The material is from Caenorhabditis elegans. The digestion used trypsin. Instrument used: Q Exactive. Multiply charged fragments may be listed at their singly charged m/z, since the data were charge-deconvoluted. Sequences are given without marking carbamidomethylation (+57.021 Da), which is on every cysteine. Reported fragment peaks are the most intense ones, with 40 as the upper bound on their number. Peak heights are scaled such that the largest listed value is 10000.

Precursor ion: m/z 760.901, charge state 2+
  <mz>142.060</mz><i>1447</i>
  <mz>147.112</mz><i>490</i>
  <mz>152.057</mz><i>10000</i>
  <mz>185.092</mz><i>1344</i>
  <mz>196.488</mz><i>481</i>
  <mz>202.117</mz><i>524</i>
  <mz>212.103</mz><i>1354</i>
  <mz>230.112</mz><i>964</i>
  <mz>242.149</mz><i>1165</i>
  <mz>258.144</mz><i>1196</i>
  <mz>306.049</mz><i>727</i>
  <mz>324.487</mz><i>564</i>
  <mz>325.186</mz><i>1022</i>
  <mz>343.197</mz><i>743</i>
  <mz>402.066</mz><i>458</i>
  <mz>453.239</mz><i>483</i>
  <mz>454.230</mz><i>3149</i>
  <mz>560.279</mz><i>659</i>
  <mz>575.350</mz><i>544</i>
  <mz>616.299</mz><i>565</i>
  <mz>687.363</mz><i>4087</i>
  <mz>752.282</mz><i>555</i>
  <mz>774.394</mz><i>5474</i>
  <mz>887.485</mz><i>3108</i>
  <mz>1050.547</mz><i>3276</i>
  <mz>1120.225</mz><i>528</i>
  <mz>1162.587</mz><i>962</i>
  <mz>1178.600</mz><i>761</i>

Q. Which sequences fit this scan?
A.
  QTIQYISPTDVQK: 99%

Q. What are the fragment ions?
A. 147.112 is y1, 687.363 is y6, 774.394 is y7, 887.485 is y8, 1050.547 is y9, 1178.600 is y10, 230.112 is b2, 343.197 is b3, 258.144 is y2-NH3, 212.103 is b2-H2O, 325.186 is b3-H2O, 453.239 is b4-H2O, 454.230 is b4-NH3, 616.299 is b5-H2O, 202.117 is a2, 185.092 is internal SP, 242.149 is internal IQ

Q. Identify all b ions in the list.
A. b2 and b3.

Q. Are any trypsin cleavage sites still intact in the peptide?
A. No, none.

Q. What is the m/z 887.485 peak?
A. The signal at m/z 887.485 corresponds to y8, namely the last 8 residues (ISPTDVQK), charge 1+.

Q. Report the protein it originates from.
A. RNA cytidine acetyltransferase (nath-10, O01757), residues 364 to 376.